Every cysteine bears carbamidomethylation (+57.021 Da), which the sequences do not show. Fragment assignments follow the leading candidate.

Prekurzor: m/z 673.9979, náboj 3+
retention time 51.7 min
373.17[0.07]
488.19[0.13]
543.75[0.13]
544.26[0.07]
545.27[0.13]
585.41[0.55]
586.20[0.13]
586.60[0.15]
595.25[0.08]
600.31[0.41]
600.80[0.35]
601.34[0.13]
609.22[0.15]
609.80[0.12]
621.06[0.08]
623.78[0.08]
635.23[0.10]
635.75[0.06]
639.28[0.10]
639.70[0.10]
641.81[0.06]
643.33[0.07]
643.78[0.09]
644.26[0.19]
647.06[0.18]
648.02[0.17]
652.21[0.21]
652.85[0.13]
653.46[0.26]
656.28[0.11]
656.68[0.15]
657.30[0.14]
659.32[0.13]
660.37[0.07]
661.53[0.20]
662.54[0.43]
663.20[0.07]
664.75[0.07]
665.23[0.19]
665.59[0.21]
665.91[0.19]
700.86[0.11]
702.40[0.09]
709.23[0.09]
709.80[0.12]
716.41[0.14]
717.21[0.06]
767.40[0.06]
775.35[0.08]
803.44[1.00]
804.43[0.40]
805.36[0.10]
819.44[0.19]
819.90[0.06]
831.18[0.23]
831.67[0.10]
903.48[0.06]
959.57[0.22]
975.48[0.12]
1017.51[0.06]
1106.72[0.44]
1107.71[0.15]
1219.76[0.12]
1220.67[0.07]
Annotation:
585.41: y5
716.41: y6
803.44: y7
595.25: y11(2+)
623.78: y12(2+)
662.54: b7
775.35: b8
1017.51: b11
609.22: b13(2+)
652.85: b14(2+)
831.67: b17(2+)
600.31: b13-H2O(2+)
488.19: b5 or y4
804.43: y7 M+1
Best hit: TSNNASSLGGQSISMPEALR (90%)
Elemental formula: C81H138N26O32S
Precursor mass error: +1.4 ppm
Cleavages seen: 8 of 19
Observed mass: 2018.972 Da

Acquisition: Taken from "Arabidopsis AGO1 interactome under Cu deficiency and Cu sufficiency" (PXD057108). The sample derives from Arabidopsis thaliana. Sample details: strain: Col-0; material: seedlings; time: 12 days growth; extract: Strep-Tactin affinity purification of TST-AGO1 complexes. Enzyme: trypsin. Peptides were fragmented with CID and the spectra were recorded on Orbitrap Fusion. Expect fragment mass errors of up to 0.5 m/z.